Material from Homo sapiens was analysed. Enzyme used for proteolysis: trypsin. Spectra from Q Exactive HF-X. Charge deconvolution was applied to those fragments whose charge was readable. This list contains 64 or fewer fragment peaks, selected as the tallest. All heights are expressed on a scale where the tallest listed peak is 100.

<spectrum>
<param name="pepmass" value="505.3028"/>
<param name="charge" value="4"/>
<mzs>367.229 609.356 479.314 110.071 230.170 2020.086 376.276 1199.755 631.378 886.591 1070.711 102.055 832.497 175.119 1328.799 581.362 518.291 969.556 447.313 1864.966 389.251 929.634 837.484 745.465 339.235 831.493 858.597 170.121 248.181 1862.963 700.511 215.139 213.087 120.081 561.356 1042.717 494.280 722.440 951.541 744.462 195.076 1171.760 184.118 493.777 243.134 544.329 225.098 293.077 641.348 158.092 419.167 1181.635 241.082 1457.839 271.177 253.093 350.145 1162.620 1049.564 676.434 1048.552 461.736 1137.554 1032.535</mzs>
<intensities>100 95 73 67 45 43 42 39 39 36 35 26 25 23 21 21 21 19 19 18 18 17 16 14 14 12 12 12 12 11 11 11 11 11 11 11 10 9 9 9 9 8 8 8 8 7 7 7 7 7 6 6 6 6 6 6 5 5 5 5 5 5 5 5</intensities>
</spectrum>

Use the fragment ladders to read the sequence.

Precursor m/z 505.3028, charge 4+, neutral mass 2017.182 Da.

Start at 19.018 (water plus a proton) and follow the y series from the C-terminus:
y1 376.276: +357.258 = K(+229.16)
y2 447.313: +71.037 = A
y3 561.356: +114.043 = N
From the final y ion to the whole peptide (MH+): 1456.83 = a gap of unknown composition

From a start of one proton (1.007), the b ions read from the N-terminal end:
b2 700.511: +699.504 = a gap consistent with K(+229.16) + L/I, after taking off the terminal +229.16
b3 886.591: +186.080 = W
b5 1070.711: +184.120 = a gap consistent with A + L/I
b6 1199.755: +129.044 = E
b7 1328.799: +129.044 = E
b8 1457.839: +129.040 = E
Subtract the last b ion from the whole peptide (MH+, less water): 542.34 = a gap of unknown composition

From these steps alone: [699.504 Da]W[184.120 Da]EEENAK[TMT6plex].

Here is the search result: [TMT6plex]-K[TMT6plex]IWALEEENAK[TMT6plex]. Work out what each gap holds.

[TMT6plex]-K[TMT6plex]I accounts for the 699.504 gap (calc. 699.505).
AL accounts for the 184.120 gap (calc. 184.121).
Whole peptide: calculated 2017.182 Da, measured 2017.182.

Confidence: very strong, 99%
Fragment assignments:
376.276: y(1)
447.313: y(2)
561.356: y(3)
700.511: b(2)
886.591: b(3)
479.314: b(4)++
1070.711: b(5)
1199.755: b(6)
1328.799: b(7)
1457.839: b(8)
544.329: y(3)-NH3
858.597: a(3)
1042.717: a(5)
1171.760: a(6)
102.055: imm E
230.170: tag ion